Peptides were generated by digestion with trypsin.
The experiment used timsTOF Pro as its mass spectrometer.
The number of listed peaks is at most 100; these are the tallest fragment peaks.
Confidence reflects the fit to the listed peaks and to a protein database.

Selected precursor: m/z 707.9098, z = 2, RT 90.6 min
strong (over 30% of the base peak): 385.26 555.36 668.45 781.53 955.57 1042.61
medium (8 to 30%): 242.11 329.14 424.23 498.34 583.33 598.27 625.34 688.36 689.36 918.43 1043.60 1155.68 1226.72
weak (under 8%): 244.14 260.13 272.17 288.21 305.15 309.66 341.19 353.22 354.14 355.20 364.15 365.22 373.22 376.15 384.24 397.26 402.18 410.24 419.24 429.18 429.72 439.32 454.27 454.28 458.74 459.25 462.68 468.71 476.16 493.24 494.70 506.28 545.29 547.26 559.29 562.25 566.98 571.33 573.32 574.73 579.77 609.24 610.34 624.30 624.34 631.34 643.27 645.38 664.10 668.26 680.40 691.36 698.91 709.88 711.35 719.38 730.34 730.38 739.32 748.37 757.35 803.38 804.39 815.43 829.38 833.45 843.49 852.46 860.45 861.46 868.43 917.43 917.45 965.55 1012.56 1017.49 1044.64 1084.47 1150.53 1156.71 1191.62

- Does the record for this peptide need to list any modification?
  Yes. What should be reported: propionamide on C6.

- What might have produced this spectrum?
  STALSC[+71.0371]LLGLPLR
Confidence in the match: very strong

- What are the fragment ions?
  385.26,y3
498.34,y4
555.36,y5
668.45,y6
781.53,y7
955.57,y8
1042.61,y9
1155.68,y10
1226.72,y11
260.13,b3
860.45,b8
242.11,b3-H2O
355.20,b4-H2O
1012.56,b10-H2O
698.91,parent-H2O^2

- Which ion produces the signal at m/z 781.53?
  At m/z 781.53 the ion is y7, which denotes the last 7 residues (LLGLPLR), charge 1+.

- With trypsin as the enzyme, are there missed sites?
  No, none.

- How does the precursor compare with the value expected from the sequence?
  We calculate m/z 707.9080, so the error is +2.6 ppm.